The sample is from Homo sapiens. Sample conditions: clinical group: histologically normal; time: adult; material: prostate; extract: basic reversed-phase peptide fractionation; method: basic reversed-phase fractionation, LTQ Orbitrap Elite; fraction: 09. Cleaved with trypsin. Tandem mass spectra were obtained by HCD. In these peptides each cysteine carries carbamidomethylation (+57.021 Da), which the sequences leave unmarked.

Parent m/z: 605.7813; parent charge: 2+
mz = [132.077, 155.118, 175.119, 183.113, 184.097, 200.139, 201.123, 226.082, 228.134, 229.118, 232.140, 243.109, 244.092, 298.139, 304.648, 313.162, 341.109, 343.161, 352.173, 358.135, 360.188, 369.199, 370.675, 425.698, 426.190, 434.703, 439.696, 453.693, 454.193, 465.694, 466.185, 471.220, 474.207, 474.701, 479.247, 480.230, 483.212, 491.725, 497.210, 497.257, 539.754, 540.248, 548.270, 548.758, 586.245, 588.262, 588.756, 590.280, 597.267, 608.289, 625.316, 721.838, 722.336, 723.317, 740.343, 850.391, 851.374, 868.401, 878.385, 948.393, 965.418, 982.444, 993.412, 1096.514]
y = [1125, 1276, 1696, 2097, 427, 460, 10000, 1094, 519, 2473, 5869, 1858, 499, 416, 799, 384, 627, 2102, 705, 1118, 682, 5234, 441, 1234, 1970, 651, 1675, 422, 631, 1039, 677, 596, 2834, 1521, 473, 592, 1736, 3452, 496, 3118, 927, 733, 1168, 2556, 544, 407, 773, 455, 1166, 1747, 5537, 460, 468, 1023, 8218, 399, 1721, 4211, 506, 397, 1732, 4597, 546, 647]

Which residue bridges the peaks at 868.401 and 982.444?
A difference of 114.043 is observed; it matches asparagine (N), residue mass 114.043.

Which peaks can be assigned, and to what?
175.119 = y1, 200.139 = internal-LN-CO, 201.123 = a2, 228.134 = internal-LN, 229.118 = b2, 232.140 = y2, 243.109 = internal-NQ, 244.092 = internal-QD, 304.648 = y5-NH3(2+), 313.162 = y5(2+), 343.161 = b3, 352.173 = y3-NH3, 358.135 = internal-NQD, 369.199 = y3, 370.675 = y6(2+), 425.698 = y7-H2O(2+), 426.190 = y7-NH3(2+), 434.703 = y7(2+), 454.193 = b4-NH3, 471.220 = b4, 479.247 = y4-H2O, 480.230 = y4-NH3, 483.212 = y8-NH3(2+), 491.725 = y8(2+), 497.257 = y4, 539.754 = y9-NH3(2+), 548.270 = y9(2+), 586.245 = b5, 597.267 = precursor-NH3(2+), 608.289 = y5-NH3, 625.316 = y5, 722.336 = y6-H2O, 723.317 = y6-NH3, 740.343 = y6, 850.391 = y7-H2O, 851.374 = y7-NH3, 868.401 = y7, 965.418 = y8-NH3, 982.444 = y8

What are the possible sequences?
N[Deamidated]LNQDQQHGR
Confidence in the match: very high, 99%
Other contenders: none close

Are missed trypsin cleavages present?
Missed sites: 0.

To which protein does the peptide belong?
Semenogelin-1 (SEMG1, P04279), residues 272 to 281.

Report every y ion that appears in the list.
y1, y2, y3, y4, y5, y6, y7, y8 and y9.